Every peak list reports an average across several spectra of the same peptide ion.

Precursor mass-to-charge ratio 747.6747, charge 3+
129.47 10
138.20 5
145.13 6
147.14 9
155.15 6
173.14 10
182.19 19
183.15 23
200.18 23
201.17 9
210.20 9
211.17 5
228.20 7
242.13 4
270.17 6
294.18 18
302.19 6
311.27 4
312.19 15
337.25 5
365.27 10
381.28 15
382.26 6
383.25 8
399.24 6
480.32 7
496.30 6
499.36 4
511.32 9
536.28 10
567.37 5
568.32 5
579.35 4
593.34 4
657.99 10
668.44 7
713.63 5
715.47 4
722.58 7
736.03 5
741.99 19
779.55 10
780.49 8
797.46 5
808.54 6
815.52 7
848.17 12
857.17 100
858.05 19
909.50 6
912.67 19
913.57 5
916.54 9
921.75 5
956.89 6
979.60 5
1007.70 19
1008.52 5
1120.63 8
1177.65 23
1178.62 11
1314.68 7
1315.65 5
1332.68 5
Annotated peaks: {"y1": 147.14, "y2": 294.18, "y3": 381.28, "y4": 496.30, "y5": 567.37, "y6": 668.44, "y7": 815.52, "y8": 916.54, "y10": 1120.63, "y11": 1177.65, "y12": 1314.68, "y12++": 657.99, "y13++": 722.58, "y15++": 808.54, "y16++": 857.17, "y19++": 1007.70, "b2": 228.20, "y7-H2O": 797.46, "y16-H2O++": 848.17, "y17-H2O++": 912.67, "b2-H2O": 210.20, "b3-H2O": 311.27, "b3-NH3": 312.19, "b4-NH3": 383.25, "b5-H2O": 511.32, "b9-H2O": 909.50, "a2": 200.18, "precursor-H2O+++": 741.99, "y12 13C": 1315.65}
Proposed sequence: QVTAEPGDEHGGFTFTADSFK - 0.99
Calculated monoisotopic mass: 2240.0022 Da
Matched intensity: 60%

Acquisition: The sample material stems from Zea mays. MS/MS fragmentation: HCD. MS2 resolution: low (0.5 m/z tolerance).